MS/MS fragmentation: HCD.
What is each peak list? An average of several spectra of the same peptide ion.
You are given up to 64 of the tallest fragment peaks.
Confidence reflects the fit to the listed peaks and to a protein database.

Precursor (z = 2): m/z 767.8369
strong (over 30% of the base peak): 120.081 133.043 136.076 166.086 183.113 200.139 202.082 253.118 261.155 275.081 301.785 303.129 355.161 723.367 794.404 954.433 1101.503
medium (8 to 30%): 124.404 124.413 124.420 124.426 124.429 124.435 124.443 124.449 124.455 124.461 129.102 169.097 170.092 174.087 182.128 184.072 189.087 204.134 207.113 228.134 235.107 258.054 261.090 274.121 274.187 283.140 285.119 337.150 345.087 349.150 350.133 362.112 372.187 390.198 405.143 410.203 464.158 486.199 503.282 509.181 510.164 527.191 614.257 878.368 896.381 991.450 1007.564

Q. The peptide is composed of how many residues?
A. It has 14 residues.

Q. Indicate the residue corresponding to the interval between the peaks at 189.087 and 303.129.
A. The two peaks differ by 114.042; this matches asparagine (N), residue mass 114.043.

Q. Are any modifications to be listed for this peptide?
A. Yes (carbamidomethylation on C6).

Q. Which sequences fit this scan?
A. {"TSNMFC[Carbamidomethyl]AGYLEGGK": "99%"}

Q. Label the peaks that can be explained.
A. 120.081 [imm(F)] | 129.102 [y1-18] | 133.043 [imm(C(cam))] | 136.076 [imm(Y)] | 189.087 [b2] | 204.134 [y2] | 261.155 [y3] | 285.119 [b3-18] | 303.129 [b3] | 372.187 [y4-18] | 390.198 [y4] | 503.282 [y5] | 723.367 [y7] | 794.404 [y8] | 954.433 [y9] | 1101.503 [y10]

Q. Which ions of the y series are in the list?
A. y2, y3, y4, y5, y7, y8, y9 and y10.

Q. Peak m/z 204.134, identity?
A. The peak at m/z 204.134 is the ion y2, which here means the last 2 residues (GK), charge 1+.